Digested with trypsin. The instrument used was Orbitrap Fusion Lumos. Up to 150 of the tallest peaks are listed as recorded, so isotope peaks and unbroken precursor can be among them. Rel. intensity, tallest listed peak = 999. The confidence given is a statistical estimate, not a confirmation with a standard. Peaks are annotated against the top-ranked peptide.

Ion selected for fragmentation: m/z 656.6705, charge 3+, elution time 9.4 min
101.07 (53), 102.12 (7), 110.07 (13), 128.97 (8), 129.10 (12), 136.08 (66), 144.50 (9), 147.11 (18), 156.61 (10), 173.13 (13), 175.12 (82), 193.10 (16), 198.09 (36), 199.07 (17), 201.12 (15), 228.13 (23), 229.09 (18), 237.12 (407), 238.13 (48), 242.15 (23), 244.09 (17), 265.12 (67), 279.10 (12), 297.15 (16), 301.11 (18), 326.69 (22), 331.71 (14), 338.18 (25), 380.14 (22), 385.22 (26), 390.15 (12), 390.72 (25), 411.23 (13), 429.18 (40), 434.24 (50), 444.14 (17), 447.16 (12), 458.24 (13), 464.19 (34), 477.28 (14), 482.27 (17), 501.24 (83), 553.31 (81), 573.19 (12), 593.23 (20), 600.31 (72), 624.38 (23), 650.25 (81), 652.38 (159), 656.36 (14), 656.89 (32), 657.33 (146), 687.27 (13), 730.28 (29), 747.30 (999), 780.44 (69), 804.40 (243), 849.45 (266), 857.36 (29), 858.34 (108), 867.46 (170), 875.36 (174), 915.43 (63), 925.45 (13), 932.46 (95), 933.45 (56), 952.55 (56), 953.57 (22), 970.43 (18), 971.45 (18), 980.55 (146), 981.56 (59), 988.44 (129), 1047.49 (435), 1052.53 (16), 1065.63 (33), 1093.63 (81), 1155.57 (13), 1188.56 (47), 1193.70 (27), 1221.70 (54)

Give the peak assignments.
175.12 = y1 | 464.19 = y3 | 593.23 = y4 | 650.25 = y5 | 747.30 = y6 | 875.36 = y7 | 988.44 = y8 | 1188.56 = y10 | 385.22 = b3 | 482.27 = b4 | 553.31 = b5 | 652.38 = b6 | 326.69 = b6++ | 780.44 = b7 | 390.72 = b7++ | 867.46 = b8 | 434.24 = b8++ | 980.55 = b9 | 1093.63 = b10 | 1221.70 = b11 | 447.16 = y3-NH3 | 730.28 = y6-NH3 | 857.36 = y7-H2O | 858.34 = y7-NH3 | 429.18 = y7-H2O++ | 970.43 = y8-H2O | 849.45 = b8-H2O | 624.38 = a6 | 1065.63 = a10 | 1193.70 = a11 | 173.13 = int(SL-CO) | 201.12 = int(SL) | 228.13 = int(VQ) | 242.15 = int(LQ) | 101.07 = imm. Q | 971.45 = y8-H2O iso1

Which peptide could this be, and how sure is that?
LRDPAVQSLLQPGEC[+57.0215]ER
Estimated confidence: 0.99

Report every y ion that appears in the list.
y1, y3, y4, y5, y6, y7, y8 and y10.

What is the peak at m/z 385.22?
Peak m/z 385.22 -> b3: the first 3 residues (LRD), charge 1+.

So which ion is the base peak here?
That peak, m/z 747.30, is y6: the last 6 residues (PGECER), charge 1+.